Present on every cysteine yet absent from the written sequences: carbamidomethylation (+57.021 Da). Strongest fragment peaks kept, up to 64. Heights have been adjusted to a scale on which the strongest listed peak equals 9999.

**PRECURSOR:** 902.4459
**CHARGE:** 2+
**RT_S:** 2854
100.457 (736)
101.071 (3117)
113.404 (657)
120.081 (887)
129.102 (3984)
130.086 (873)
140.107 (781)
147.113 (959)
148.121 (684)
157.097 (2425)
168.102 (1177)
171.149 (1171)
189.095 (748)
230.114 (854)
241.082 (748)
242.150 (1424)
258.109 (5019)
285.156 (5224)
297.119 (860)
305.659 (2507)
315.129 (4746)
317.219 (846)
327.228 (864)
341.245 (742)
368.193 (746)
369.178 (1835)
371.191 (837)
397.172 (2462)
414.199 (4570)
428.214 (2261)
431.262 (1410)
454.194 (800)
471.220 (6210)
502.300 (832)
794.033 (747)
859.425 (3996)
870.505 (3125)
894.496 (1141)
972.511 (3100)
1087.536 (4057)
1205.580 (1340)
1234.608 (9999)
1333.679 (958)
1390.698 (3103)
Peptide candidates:
* (+43.01)-IQEGVFDINNEANGIK - fairly confident, 90%
Mods: carbamylation on the N-terminus | Chemical formula: C77H122N22O28 | Theoretical neutral mass: 1802.8799 Da | Mass error: -1.5 ppm | Bonds covered: 12 of 15 | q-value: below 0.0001 | From protein: Ras-related protein Rab-2A (Rab2a, P53994) | Taxon: Mus musculus | Measured neutral mass: 1802.877 Da
What each peak is: 101.071: immonium Q; 120.081: immonium F; 129.102: a1; 130.086: y1-NH3; 147.113: y1; 157.097: b1; 230.114: QE-CO internal; 258.109: QE internal; 285.156: b2; 297.119: QEG-H2O internal; 315.129: QEG internal; 317.219: y3; 397.172: b3-NH3; 414.199: b3; 431.262: y4; 454.194: b4-NH3; 471.220: b4; 502.300: y5; 859.425: y8; 972.511: y9; 1087.536: y10; 1234.608: y11; 1333.679: y12; 1390.698: y13

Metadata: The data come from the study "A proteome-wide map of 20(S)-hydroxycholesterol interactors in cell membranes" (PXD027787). The sample was obtained from Mus musculus. Experimental condition: strain: NIH3T3; material: cell lysate; extract: biotinylated 20(S)-hydroxycholesterol probe pulldown. Protein cleavage by trypsin. Note that fragmentation was by HCD.